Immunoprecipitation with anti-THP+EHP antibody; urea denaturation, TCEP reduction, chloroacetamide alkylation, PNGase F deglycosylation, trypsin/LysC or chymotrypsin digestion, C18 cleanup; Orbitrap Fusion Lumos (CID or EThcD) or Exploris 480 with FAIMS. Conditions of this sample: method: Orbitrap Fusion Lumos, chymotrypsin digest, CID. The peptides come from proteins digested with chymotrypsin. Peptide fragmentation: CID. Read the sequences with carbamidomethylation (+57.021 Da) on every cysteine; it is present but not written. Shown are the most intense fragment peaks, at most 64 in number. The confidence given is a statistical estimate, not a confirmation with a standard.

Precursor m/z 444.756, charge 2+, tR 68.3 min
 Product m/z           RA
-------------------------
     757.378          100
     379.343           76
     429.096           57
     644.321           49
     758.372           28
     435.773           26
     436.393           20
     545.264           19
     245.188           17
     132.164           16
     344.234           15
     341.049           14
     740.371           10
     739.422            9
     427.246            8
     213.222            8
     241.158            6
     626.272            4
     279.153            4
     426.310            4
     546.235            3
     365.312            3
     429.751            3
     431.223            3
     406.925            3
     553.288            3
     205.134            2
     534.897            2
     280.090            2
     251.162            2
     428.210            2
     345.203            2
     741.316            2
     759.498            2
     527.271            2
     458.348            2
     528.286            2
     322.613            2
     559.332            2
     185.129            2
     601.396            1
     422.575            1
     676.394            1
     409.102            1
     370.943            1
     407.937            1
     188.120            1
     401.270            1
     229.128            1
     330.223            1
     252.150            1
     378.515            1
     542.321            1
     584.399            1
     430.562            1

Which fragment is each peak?
245.188 -> y2 +IL, 559.332 -> y5 +TNV, 431.223 -> b4, 545.264 -> b5 +N, 644.321 -> b6 +V, 542.321 -> y5-NH3, 758.372 -> y7-NH3, 527.271 -> b5-H2O, 739.422 -> b7-H2O, 740.371 -> b7-NH3

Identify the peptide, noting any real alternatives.
ISETNVIL [99%]

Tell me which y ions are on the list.
y2 and y5.

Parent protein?
Keratin, type II cytoskeletal 1 (KRT1, P04264), residues 330 to 337.